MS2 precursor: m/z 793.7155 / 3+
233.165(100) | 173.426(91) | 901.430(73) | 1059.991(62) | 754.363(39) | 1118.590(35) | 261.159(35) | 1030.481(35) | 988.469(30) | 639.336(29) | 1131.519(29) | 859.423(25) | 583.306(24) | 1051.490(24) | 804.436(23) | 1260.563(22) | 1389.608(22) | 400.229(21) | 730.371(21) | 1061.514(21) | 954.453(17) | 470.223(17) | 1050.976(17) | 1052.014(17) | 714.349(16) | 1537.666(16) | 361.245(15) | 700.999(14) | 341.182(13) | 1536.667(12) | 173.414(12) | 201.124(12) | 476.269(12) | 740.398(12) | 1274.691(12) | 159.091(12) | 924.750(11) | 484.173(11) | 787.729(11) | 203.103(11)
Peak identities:
y3+ 361.25
y4+ 476.27
y5+ 639.34
y6+ 754.36
y7+ 901.43
y8+ 1030.48
y9+ 1131.52
y10+ 1260.56
y11+ 1389.61
y12+ 1536.67
y17++ 1059.99
b2+ 261.16
b6+ 730.37
y17-H2O++ 1050.98
a2+ 233.17
int(PDK) 341.18
int(PDKE) 470.22
int(PDKEI) 583.31
y12+ M+1 1537.67
Potential peptides:
- FLPDKEIFEETEFDYDTLK [secure, 99%]
Mods: none
Elemental formula: C111H159N21O37
Precursor mass error: +1.7 ppm
Explained intensity: 57%
Backbone bonds with an ion: 12 of 18
From protein: DNA gyrase subunit B (gyrB, C0CSZ8)
Observed mass: 2378.125 Da

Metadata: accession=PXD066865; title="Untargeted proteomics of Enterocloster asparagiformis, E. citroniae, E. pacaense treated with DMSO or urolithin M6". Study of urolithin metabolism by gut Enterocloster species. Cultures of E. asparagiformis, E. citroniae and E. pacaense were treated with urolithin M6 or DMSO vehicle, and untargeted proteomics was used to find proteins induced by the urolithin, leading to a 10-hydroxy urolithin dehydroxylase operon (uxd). Experimental condition: material: cell lysate; treatment: vehicle (DMSO); time: 4 h. Protein cleavage by trypsin. Spectra were acquired on Orbitrap Fusion.